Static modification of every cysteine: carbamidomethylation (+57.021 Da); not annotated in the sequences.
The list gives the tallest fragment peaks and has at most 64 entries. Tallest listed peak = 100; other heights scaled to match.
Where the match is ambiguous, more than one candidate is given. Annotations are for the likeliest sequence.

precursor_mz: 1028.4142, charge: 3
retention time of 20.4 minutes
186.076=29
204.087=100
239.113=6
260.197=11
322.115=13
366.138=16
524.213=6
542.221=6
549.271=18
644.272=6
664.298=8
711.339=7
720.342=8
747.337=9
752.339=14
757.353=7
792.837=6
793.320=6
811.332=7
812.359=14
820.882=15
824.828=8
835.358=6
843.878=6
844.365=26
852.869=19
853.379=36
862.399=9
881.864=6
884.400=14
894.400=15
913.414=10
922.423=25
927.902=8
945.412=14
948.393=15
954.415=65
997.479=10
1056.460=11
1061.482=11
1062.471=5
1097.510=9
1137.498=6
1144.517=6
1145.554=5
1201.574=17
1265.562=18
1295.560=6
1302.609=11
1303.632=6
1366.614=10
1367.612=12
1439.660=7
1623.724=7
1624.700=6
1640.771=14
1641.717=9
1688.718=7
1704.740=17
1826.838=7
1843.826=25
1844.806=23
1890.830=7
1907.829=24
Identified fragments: {"y2 +IK": 260.197, "y4 +CE": 549.271, "y5 +D": 664.298, "y6 +M[+15.9949]": 811.332, "y7 +H": 948.393, "y8 +L": 1061.482, "y10 +GF": 1265.562, "y11 +T": 1366.614, "y12(2+) +H": 752.339, "b6": 644.272, "y6-64": 747.337, "y6-18": 793.320, "y8-64": 997.479, "y10-64": 1201.574, "y11-64": 1302.609, "y12-64(2+)": 720.342, "b3-17": 322.115, "HexNAc-H2O": 186.076, "HexNAc": 204.087, "HexHexNAc": 366.138, "Y0(2+)": 852.869, "Y1(2+)": 954.415, "Y0": 1704.740, "Y1": 1907.829, "internal HT": 239.113, "y11+i": 1367.612}
Top candidate: SN[+1378.4757]HTGFLHM[+15.9949]DCEIK - fairly high
Modified residues: an N-glycan of composition HexNAc2Hex6 on N2 and oxidation on M9
Chemical formula: C123H195N23O64S2
Precursor mass error: +1.8 ppm
Intensity explained: 54%
Cleavages seen: 9 of 13
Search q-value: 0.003
From protein: Inactive rhomboid protein 2 (RHBDF2, Q6PJF5)
Location: 583-596
Protein's organism: Homo sapiens
Observed mass: 3082.221 Da

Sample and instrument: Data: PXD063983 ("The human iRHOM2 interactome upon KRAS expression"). Biological source: Homo sapiens. Experimental condition: material: cells (anti-HA immunoprecipitate); genotype: HA-iRhom2 wild type; treatment: GFP control; medium: DMEM high glucose with 10% FBS; extract: anti-HA pull-down, on-bead tryptic digest. Cleavage enzyme: trypsin. Instrument: Q Exactive, HCD.